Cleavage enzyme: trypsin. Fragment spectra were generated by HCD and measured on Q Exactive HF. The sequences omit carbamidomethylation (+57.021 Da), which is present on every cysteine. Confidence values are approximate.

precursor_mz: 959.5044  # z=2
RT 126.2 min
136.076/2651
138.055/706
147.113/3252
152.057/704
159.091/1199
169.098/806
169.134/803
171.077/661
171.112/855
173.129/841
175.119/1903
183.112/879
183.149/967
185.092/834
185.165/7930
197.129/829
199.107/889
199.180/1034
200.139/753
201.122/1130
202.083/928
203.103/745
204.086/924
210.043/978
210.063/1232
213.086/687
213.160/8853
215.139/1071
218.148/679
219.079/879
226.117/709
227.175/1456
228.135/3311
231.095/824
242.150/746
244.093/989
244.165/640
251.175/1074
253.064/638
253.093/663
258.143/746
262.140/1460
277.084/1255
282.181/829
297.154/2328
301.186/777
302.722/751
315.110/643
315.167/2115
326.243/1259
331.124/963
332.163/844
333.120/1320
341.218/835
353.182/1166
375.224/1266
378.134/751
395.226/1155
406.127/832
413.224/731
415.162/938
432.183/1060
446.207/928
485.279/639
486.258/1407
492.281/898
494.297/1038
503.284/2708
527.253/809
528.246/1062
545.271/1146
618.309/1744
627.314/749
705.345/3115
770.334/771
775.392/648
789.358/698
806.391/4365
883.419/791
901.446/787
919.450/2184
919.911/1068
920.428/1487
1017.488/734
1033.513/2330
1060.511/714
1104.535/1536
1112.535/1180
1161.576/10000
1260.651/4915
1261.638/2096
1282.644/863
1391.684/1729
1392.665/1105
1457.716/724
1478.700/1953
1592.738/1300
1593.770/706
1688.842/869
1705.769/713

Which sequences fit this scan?
* VILNSMVGANITSDQLDK (99%)

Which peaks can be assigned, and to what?
1161.58 = y11, 213.16 = b2, 185.17 = a2, 1260.65 = y12, 806.39 = y7, 228.14 = internal LN, 147.11 = y1, 705.35 = y6, 503.28 = y4, 1033.51 = y9, 297.15 = internal LNS-18, 315.17 = internal LNS, 618.31 = y5, 1391.68 = y13, 262.14 = y2, 227.18 = internal IL, 486.26 = y4-17, 333.12 = internal NSM, 375.22 = y3, 326.24 = b3, 215.14 = internal IT, 199.18 = internal IL-28, 244.09 = internal DQ, 331.12 = internal SDQ, 202.08 = internal NS, 446.21 = internal LNSM, 219.08 = internal SM, 341.22 = internal ILN, 197.13 = internal IT-18, 200.14 = internal LN-28, 242.15 = internal QL, 789.36 = y7-17

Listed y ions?
y1, y2, y3, y4, y5, y6, y7, y9, y11, y12 and y13.

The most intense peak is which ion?
The signal at m/z 1161.576 is annotated y11: the last 11 residues (GANITSDQLDK), charge 1+.

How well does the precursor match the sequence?
The error is +3.4 ppm, given a calculated m/z of 959.5011.

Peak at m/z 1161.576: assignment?
Peak m/z 1161.576 -> y11: the last 11 residues (GANITSDQLDK), charge 1+.